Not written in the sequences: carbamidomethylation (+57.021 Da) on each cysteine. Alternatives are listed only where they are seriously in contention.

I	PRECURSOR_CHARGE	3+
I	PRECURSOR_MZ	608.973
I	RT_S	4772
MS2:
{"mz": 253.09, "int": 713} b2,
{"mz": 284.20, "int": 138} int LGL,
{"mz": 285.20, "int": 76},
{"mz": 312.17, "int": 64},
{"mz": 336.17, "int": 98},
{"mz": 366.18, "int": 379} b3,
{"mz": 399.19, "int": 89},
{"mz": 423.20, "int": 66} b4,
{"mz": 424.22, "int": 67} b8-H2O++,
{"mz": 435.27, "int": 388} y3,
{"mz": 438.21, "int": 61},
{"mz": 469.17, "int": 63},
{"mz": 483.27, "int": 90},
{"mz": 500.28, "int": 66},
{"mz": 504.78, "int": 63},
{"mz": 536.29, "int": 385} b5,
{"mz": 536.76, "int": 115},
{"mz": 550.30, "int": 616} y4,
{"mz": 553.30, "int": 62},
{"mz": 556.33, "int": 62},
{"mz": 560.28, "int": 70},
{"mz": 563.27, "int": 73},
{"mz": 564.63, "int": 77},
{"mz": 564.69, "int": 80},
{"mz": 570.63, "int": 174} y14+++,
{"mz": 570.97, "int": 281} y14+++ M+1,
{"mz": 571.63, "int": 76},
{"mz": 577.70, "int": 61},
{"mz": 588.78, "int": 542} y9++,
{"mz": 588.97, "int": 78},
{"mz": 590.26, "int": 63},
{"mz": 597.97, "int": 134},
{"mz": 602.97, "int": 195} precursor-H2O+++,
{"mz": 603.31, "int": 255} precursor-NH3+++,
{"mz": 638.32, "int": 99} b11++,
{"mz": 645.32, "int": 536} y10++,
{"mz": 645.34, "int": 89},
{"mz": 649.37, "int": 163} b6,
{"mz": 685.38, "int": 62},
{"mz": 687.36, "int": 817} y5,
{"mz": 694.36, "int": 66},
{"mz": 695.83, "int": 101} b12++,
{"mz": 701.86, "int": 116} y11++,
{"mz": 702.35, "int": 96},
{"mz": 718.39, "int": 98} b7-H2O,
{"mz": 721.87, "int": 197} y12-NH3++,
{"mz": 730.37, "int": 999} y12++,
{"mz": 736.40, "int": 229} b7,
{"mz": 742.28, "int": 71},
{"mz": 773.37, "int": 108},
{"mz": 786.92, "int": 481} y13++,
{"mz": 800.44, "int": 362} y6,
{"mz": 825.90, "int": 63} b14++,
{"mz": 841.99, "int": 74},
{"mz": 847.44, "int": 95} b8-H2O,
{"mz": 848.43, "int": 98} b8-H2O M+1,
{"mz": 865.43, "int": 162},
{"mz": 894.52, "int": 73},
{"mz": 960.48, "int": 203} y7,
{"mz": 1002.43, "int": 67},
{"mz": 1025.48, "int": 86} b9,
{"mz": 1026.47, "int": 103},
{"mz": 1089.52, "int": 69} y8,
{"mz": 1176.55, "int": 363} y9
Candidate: DHLGLISECLHDLFR
Reliability: 0.99
Chemical formula: C80H125N23O24S | Share of listed intensity explained: 78% | Cleavages seen: 13 of 14 | Observed mass: 1823.897 Da

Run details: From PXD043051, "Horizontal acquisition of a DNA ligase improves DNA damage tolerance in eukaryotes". The sample comes from Adineta vaga. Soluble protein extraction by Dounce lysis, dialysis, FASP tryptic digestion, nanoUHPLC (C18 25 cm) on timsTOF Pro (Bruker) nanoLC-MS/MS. Recorded for this sample: material: whole animal soluble protein extract. The enzyme used for digestion was trypsin. Tandem mass spectra were obtained on timsTOF Pro.